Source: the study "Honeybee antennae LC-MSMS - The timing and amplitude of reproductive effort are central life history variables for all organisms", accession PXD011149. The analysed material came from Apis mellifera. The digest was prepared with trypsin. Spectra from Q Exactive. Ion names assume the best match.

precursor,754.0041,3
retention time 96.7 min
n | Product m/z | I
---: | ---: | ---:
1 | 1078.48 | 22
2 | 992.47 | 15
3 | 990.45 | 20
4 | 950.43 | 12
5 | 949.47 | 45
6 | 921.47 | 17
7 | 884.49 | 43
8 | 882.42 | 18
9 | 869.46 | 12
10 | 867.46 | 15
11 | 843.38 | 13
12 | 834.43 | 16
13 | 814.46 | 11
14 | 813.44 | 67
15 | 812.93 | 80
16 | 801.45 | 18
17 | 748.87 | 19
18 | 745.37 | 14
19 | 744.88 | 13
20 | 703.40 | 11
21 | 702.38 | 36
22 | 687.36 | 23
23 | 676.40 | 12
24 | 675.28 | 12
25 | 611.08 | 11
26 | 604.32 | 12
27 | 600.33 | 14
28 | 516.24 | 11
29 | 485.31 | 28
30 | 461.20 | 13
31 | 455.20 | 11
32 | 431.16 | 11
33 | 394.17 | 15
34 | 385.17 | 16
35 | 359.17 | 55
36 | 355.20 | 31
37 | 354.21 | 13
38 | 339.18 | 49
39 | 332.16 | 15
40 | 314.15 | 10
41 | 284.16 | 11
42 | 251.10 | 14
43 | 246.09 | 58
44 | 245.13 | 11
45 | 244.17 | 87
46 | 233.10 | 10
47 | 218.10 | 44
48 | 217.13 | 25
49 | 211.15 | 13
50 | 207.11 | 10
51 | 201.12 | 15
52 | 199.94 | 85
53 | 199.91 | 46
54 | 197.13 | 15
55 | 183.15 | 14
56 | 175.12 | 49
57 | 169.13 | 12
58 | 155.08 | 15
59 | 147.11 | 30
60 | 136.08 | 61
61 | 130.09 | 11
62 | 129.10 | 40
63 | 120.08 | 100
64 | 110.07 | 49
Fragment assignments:
147.11: y1 +K
244.17: y2 +P
485.31: y4 +IQ
600.33: y5 +D
687.36: y6 +S
834.43: y7 +F
949.47: y8 +D
246.09: b2 +NM
359.17: b3 +I
129.10: y1-H2O
130.09: y1-NH3
354.21: y3-H2O
355.20: y3-NH3
218.10: a2
461.20: internal PFSE
120.08: F immonium
Putative IDs:
- NMIPFSEMTMEDFSDIQPK (prob. 0.99)
Elemental formula: C98H150N22O33S3 | Monoisotopic mass: 2258.9898 Da | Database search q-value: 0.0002 | Organism: Apis mellifera | Observed mass: 2258.990 Da